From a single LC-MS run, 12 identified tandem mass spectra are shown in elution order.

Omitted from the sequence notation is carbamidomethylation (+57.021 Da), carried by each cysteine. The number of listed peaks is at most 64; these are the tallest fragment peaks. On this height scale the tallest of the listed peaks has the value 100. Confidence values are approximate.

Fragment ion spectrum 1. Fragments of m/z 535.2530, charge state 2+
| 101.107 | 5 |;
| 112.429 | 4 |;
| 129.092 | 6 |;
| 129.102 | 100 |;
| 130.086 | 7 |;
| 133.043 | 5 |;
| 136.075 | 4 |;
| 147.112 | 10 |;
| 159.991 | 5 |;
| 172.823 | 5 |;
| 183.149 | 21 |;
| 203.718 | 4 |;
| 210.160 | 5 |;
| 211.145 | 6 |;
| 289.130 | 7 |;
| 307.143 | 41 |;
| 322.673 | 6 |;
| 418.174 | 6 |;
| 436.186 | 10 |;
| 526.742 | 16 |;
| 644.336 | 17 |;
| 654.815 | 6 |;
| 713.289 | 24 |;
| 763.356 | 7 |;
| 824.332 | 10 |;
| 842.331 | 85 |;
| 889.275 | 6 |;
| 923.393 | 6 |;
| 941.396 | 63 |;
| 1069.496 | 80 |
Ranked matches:
1) KVEGGYECK (0.99)
Peak assignments: y1 (147.112) | y2 (307.143) | y3 (436.186) | y6 (713.289) | y7 (842.331) | y8 (941.396) | b7 (763.356) | b8 (923.393) | y1-H2O (129.102) | y1-NH3 (130.086) | y2-H2O (289.130) | y3-H2O (418.174) | y7-H2O (824.332) | b2-H2O (210.160) | b2-NH3 (211.145) | a1 (101.107) | p-NH3(2+) (526.742) | p (1069.496) | imm(C(cam)) (133.043) | imm(Y) (136.075)

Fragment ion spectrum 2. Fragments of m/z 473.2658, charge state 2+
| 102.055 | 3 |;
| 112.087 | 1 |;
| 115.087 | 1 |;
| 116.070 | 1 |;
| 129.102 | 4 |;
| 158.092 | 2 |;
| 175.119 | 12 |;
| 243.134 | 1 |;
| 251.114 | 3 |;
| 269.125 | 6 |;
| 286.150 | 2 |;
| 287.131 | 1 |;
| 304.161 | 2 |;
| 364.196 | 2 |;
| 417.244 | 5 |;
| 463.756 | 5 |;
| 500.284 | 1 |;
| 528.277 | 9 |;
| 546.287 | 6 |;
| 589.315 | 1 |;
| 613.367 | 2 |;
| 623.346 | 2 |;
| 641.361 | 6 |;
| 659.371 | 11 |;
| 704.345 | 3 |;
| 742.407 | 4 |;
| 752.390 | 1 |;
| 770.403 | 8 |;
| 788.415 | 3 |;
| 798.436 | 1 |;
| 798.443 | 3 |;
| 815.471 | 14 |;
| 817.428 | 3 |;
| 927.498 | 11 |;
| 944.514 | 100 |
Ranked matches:
1) ERLEIER at M+1 (0.90)
Peak assignments: y1 (175.119) | y2 (304.161) | y3 (417.244) | y4 (546.287) | y5 (659.371) | y6 (815.471) | b2 (286.150) | b4 (528.277) | b5 (641.361) | b6 (770.403) | y1-NH3 (158.092) | y2-NH3 (287.131) | y6-NH3 (798.443) | b2-NH3 (269.125) | b5-H2O (623.346) | b6-H2O (752.390) | a1 (102.055) | a4 (500.284) | a5 (613.367) | a6 (742.407) | p-H2O(2+) (463.756) | p (944.514) | internal LE (243.134) | imm(R-NH3) (112.087)

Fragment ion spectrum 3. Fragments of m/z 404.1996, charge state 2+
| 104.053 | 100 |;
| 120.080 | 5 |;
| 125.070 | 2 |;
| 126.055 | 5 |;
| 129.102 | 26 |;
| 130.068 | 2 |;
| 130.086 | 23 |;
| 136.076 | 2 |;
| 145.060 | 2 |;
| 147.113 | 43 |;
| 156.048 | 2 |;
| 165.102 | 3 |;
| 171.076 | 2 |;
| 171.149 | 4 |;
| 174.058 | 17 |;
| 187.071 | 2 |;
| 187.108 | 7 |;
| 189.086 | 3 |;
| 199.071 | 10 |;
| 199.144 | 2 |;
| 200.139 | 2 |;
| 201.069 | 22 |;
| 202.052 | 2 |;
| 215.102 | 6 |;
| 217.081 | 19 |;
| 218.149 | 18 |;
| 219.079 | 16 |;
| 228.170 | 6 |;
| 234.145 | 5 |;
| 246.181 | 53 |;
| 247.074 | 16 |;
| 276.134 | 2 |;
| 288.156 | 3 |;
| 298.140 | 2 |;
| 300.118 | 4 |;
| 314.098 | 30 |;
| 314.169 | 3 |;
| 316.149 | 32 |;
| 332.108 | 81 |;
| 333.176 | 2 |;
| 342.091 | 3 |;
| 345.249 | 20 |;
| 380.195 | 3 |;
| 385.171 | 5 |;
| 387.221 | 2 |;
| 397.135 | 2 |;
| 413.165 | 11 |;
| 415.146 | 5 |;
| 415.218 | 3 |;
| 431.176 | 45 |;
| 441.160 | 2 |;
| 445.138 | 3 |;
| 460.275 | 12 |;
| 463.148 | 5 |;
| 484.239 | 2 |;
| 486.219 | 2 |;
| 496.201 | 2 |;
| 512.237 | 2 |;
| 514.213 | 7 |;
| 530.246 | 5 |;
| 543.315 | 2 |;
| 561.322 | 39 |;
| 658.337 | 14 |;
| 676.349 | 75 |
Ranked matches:
1) MDTDVVK (0.99)
Peak assignments: y1 (147.113) | y2 (246.181) | y3 (345.249) | y4 (460.275) | y5 (561.322) | y6 (676.349) | b2 (247.074) | b4 (463.148) | y1-H2O (129.102) | y1-NH3 (130.086) | y2-H2O (228.170) | y5-H2O (543.315) | y6-H2O (658.337) | b4-H2O (445.138) | a2 (219.079) | internal VV-CO (171.149) | internal DV-CO (187.108) | internal DT-CO (189.086) | internal DT-H2O (199.071) | internal VV (199.144) | internal DV (215.102) | internal DT (217.081) | internal TDV-H2O (298.140) | internal DTD-H2O (314.098) | internal DVV (314.169) | internal TDV (316.149) | internal DTD (332.108) | internal TDVV (415.218) | internal DTDV (431.176) | imm(M) (104.053)

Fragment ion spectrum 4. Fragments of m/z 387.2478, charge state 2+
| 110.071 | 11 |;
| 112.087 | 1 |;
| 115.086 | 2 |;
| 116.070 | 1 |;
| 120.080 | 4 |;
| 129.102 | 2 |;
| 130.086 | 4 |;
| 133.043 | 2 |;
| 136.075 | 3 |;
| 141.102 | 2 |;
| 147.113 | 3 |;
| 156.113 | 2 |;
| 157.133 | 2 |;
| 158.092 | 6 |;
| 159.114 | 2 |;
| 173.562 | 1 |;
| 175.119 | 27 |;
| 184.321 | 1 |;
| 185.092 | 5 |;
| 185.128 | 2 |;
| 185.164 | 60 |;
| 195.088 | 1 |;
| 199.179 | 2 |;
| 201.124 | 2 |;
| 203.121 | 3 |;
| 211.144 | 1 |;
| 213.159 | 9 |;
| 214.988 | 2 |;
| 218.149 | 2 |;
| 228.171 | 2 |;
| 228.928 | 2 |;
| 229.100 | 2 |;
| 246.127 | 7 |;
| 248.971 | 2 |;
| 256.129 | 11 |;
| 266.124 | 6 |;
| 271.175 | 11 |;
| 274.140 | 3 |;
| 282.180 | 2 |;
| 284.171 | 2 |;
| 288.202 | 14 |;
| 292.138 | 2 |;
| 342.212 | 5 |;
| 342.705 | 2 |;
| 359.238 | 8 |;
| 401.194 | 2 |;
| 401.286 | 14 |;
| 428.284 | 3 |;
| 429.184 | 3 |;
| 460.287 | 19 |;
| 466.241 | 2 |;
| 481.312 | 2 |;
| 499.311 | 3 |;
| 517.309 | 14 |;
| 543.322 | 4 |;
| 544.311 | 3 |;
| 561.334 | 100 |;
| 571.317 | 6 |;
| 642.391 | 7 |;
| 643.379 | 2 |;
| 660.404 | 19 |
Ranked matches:
1) LVTTALR (0.99)
Peak assignments: y1 (175.119) | y2 (288.202) | y3 (359.238) | y4 (460.287) | y5 (561.334) | y6 (660.404) | b2 (213.159) | y1-NH3 (158.092) | y2-NH3 (271.175) | y3-NH3 (342.212) | y5-H2O (543.322) | y5-NH3 (544.311) | y6-H2O (642.391) | y6-NH3 (643.379) | a2 (185.164) | internal AL-CO (157.133) | internal AL (185.128) | internal VT (201.124) | internal TTA-H2O (256.129) | internal TTA (274.140) | imm(R-NH3) (112.087)

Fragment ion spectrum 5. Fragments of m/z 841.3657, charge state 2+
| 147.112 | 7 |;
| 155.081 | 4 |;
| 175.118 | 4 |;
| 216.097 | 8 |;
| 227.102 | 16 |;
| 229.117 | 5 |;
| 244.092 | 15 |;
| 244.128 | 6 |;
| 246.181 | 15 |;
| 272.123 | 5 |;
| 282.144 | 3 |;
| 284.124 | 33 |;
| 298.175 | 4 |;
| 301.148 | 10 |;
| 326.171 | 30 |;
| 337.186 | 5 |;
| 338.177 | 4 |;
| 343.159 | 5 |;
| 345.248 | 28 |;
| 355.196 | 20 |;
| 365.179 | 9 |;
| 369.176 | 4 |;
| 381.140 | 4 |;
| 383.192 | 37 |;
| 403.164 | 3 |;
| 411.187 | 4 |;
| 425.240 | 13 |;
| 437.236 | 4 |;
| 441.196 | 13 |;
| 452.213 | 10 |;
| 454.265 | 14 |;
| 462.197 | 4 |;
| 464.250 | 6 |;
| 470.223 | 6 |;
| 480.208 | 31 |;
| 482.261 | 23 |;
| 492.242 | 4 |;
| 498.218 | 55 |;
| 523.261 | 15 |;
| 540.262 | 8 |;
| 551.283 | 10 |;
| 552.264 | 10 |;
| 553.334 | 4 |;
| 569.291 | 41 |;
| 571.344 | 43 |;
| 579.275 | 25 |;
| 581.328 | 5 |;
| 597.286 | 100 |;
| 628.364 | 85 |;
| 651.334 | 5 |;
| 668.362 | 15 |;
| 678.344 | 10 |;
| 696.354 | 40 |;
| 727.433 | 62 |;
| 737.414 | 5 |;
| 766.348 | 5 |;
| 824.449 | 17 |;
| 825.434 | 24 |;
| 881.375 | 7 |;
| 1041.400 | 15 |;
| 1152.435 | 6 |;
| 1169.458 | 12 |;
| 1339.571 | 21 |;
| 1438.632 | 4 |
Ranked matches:
1) NEVGLQCDQDGQYR (0.90)
Peak assignments: y1 (175.118) | y2 (338.177) | y4 (523.261) | y6 (766.348) | y7 (881.375) | y7(2+) (441.196) | y8 (1041.400) | y9 (1169.458) | y11 (1339.571) | y12 (1438.632) | b2 (244.092) | b3 (343.159) | y9-NH3 (1152.435) | a2 (216.097)

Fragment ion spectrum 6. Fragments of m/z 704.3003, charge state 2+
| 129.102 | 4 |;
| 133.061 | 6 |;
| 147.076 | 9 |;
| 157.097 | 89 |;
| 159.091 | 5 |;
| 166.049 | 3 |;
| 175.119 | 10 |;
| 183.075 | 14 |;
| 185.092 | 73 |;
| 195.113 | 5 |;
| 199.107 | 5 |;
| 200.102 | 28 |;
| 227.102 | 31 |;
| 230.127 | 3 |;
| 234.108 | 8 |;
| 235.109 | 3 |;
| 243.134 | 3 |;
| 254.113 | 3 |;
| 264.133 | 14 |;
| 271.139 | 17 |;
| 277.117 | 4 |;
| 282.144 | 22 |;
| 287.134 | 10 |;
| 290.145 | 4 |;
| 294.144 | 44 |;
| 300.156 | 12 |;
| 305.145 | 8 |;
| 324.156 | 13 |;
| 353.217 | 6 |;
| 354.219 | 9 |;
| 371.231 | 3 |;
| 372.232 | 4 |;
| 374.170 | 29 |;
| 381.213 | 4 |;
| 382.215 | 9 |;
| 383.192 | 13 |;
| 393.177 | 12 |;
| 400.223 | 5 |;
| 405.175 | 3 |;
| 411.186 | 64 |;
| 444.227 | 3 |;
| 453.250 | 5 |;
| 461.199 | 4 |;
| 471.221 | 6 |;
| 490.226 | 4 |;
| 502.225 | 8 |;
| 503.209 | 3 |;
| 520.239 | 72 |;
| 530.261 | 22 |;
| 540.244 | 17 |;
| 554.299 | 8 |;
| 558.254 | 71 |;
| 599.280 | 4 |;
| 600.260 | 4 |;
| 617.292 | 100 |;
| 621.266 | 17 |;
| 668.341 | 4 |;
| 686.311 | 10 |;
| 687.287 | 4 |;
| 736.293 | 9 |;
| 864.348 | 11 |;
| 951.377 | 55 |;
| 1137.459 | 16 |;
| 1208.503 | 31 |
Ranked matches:
1) AQAWSQDMAEDR (0.99)
Peak assignments: y1 (175.119) | y2 (290.145) | y4 (490.226) | y5 (621.266) | y6 (736.293) | y7 (864.348) | y8 (951.377) | y9 (1137.459) | y10 (1208.503) | b2 (200.102) | b3 (271.139) | b2-NH3 (183.075) | b3-NH3 (254.113) | imm(W) (159.091)

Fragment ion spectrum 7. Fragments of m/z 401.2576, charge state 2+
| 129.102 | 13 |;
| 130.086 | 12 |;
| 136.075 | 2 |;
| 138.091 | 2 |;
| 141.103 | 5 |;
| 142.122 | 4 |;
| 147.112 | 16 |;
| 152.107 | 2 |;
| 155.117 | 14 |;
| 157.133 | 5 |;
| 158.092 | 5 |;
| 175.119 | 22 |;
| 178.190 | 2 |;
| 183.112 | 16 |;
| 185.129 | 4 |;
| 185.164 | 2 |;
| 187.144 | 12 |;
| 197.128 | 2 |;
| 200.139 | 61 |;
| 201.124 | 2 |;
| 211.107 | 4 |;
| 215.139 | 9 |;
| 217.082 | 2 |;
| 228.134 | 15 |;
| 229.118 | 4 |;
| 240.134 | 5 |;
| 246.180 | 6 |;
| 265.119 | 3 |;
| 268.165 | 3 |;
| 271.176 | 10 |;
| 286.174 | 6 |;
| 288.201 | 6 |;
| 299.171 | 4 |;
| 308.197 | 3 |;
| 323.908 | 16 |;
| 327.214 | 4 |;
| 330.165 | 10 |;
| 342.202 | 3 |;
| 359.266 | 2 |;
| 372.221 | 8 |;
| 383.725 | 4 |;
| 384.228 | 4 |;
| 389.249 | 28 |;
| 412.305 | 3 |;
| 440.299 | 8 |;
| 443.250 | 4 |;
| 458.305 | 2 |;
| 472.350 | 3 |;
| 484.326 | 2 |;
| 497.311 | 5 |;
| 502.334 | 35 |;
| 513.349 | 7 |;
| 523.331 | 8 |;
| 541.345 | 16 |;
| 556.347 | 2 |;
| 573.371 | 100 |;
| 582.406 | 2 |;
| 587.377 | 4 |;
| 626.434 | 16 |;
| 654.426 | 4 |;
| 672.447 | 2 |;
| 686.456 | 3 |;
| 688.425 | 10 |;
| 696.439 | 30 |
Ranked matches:
1) NLAITLR at M+1 (0.90)
Peak assignments: y1 (175.119) | y2 (288.201) | y3 (389.249) | y4 (502.334) | y5 (573.371) | y6 (686.456) | b2 (228.134) | b3 (299.171) | y1-NH3 (158.092) | y3-NH3 (372.221) | y4-H2O (484.326) | y5-NH3 (556.347) | b2-NH3 (211.107) | a2 (200.139) | a3 (271.176) | internal LA-CO (157.133) | internal LA (185.129) | internal IT-CO (187.144) | internal IT-H2O (197.128) | internal IT (215.139) | internal AIT-H2O (268.165) | internal AIT (286.174)

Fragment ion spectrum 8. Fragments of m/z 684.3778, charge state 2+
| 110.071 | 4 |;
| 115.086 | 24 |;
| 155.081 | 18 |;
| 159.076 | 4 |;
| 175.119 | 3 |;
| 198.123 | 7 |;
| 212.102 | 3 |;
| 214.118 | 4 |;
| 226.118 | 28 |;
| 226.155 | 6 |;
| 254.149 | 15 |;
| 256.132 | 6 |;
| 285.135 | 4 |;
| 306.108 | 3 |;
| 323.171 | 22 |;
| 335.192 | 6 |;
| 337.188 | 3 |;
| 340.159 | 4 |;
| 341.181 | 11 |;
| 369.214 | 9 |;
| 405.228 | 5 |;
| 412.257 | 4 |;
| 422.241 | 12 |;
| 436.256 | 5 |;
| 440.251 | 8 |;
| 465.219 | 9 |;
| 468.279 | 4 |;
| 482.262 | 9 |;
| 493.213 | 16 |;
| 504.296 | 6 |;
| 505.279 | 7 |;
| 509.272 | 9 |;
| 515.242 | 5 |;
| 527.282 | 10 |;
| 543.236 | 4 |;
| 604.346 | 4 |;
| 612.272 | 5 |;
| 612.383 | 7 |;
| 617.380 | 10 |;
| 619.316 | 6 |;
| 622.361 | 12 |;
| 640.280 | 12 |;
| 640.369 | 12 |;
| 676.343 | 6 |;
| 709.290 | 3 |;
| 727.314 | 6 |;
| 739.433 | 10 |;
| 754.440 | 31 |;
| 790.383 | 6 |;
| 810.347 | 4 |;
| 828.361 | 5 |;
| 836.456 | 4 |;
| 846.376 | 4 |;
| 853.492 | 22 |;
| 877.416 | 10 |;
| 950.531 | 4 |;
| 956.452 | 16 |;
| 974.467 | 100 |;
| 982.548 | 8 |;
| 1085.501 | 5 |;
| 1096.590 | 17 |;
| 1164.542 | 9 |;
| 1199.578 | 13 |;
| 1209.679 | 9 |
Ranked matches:
1) SALNEVHLVVMR (0.99)
Peak assignments: y1 (175.119) | y3 (405.228) | y4 (504.296) | y5 (617.380) | y6 (754.440) | y8 (982.548) | y9 (1096.590) | y10 (1209.679) | b2 (159.076) | b5 (515.242) | b9(2+) (482.262) | y6-NH3(2+) (369.214) | b3-H2O (254.149) | imm(H) (110.071)

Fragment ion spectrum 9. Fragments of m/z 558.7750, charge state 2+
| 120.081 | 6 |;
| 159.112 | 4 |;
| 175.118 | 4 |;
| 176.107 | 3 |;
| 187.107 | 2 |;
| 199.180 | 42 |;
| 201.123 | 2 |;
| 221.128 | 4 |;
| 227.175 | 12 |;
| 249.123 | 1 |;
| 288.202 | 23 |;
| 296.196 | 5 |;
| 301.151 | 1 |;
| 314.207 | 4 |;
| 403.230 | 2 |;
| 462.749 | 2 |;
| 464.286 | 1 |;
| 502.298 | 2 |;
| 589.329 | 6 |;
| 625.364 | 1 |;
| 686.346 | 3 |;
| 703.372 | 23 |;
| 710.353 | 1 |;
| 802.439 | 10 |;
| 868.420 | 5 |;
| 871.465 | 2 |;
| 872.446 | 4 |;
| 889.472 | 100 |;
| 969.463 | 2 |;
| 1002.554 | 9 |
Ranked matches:
1) FTGTMDAFVK (0.90)
Peak assignments: y4 (464.286) | y6 (710.353) | y8 (868.420) | y9 (969.463) | b2 (249.123) | a2 (221.128) | imm(F) (120.081)

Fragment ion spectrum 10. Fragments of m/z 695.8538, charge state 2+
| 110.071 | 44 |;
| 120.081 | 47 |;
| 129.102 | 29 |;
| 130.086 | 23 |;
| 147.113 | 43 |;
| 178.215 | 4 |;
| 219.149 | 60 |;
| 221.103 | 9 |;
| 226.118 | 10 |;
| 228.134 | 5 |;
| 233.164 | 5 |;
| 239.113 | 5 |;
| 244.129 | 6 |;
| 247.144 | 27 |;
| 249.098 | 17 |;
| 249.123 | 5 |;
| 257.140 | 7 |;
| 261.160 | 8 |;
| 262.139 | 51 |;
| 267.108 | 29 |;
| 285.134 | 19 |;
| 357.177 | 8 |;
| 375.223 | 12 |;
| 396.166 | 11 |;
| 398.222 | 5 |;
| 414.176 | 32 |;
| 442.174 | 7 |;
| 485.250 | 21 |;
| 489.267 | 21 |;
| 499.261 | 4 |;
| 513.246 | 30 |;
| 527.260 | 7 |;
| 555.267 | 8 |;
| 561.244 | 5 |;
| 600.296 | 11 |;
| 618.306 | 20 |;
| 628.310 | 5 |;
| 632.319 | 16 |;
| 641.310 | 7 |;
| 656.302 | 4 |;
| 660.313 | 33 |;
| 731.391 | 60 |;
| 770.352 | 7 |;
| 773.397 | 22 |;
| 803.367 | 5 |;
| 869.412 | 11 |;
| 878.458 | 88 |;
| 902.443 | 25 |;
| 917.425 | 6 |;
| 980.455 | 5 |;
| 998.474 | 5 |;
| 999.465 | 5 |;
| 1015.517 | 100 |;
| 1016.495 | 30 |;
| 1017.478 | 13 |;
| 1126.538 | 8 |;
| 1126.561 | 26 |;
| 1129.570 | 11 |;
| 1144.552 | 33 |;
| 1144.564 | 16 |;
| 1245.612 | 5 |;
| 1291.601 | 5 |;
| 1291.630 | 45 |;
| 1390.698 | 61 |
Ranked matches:
1) VFEHFLENLDK (0.99)
Peak assignments: y1 (147.113) | y2 (262.139) | y3 (375.223) | y4 (489.267) | y5 (618.306) | y6 (731.391) | y7 (878.458) | y8 (1015.517) | y9 (1144.564) | y10 (1291.630) | b2 (247.144) | b4 (513.246) | b5 (660.313) | b6 (773.397) | b7 (902.443) | b9 (1129.570) | y1-H2O (129.102) | y1-NH3 (130.086) | y2-H2O (244.129) | y5-H2O (600.296) | y8-H2O(2+) (499.261) | y9-H2O (1126.561) | b8-H2O (998.474) | b8-NH3 (999.465) | a2 (219.149) | a4 (485.250) | a5 (632.319) | p (1390.698) | internal NL (228.134) | internal FL-CO (233.164) | internal EH-CO (239.113) | internal EH-H2O (249.098) | internal HF-CO (257.140) | internal FL (261.160) | internal EH (267.108) | internal HF (285.134) | internal LEN (357.177) | internal FEH-H2O (396.166) | internal FEH (414.176) | internal EHFL (527.260) | internal FEHF (561.244) | imm(H) (110.071) | imm(F) (120.081)

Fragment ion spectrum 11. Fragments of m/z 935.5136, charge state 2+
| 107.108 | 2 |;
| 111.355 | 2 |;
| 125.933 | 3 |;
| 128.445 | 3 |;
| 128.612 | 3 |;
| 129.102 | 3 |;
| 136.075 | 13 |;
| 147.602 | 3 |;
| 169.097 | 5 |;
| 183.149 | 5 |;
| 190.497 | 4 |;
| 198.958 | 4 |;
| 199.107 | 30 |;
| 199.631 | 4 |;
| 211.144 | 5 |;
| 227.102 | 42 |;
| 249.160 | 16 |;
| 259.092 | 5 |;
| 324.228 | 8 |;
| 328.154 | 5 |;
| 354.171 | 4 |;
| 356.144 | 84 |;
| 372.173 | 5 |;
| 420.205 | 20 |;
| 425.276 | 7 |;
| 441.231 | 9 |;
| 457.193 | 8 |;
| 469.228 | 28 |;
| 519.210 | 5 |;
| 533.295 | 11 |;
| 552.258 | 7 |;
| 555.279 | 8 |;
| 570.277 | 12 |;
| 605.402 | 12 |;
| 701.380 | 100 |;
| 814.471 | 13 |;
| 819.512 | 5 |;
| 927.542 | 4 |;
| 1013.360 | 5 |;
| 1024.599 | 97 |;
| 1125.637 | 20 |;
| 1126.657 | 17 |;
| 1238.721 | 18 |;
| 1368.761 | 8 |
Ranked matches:
1) IYPEEITPLLPAISGEK (0.99)
Peak assignments: y4 (420.205) | y5 (533.295) | y7 (701.380) | y8 (814.471) | y9 (927.542) | y10 (1024.599) | y11 (1125.637) | y12 (1238.721) | y1-H2O (129.102) | a2 (249.160) | internal PA (169.097) | internal PL-CO (183.149) | internal TP (199.107) | internal PL (211.144) | internal PE (227.102) | internal EE (259.092) | internal PLL (324.228) | internal PEE (356.144) | internal EEI (372.173) | internal ITPL (425.276) | internal EITP (441.231) | internal PEEI (469.228) | internal PEEIT (570.277) | internal PLLPAI (605.402) | imm(Y) (136.075)

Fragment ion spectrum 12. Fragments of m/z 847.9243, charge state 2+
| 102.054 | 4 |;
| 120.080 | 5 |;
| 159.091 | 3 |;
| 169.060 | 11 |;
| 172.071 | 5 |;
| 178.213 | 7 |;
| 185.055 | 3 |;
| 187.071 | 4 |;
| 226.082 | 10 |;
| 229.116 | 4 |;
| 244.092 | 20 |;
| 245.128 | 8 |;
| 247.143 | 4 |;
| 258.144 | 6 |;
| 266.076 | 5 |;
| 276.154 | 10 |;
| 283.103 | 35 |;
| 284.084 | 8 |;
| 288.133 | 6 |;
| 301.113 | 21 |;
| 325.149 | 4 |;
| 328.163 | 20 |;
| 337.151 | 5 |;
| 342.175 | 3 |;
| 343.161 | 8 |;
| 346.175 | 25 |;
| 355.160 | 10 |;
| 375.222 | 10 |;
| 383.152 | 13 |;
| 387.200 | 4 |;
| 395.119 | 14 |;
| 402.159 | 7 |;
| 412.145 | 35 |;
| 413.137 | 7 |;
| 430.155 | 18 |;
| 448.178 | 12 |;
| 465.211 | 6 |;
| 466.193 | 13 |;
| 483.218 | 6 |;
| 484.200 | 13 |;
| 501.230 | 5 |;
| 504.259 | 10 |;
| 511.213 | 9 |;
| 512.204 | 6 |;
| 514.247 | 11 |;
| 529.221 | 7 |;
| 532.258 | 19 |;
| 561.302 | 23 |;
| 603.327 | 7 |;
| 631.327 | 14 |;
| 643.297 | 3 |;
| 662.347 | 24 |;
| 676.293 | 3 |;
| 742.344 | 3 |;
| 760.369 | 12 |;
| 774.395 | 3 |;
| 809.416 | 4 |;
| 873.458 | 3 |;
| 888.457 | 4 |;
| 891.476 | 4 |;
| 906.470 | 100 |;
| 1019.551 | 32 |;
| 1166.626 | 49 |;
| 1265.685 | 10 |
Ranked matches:
1) EGNEVFLPFTWVEK (0.99)
Peak assignments: y2 (276.154) | y3 (375.222) | y4 (561.302) | y5 (662.347) | y6 (809.416) | y7 (906.470) | y8 (1019.551) | y9 (1166.626) | y10 (1265.685) | b2 (187.071) | b3 (301.113) | b4 (430.155) | b5 (529.221) | b6 (676.293) | y2-H2O (258.144) | y7-H2O (888.457) | y13-H2O(2+) (774.395) | b2-H2O (169.060) | b3-H2O (283.103) | b3-NH3 (284.084) | b4-H2O (412.145) | b5-H2O (511.213) | a1 (102.054) | a4 (402.159) | a5 (501.230) | internal GN (172.071) | internal NE-H2O (226.082) | internal EV (229.116) | internal NE (244.092) | internal PF (245.128) | internal VF (247.143) | internal TW (288.133) | internal NEV-H2O (325.149) | internal PFT-H2O (328.163) | internal NEV (343.161) | internal PFT (346.175) | internal TWV (387.200) | imm(F) (120.080) | imm(W) (159.091)

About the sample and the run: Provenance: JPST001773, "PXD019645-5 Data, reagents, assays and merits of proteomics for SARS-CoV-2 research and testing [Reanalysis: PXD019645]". Peptides were produced with trypsin as the protease. Data acquired on Orbitrap Fusion Lumos.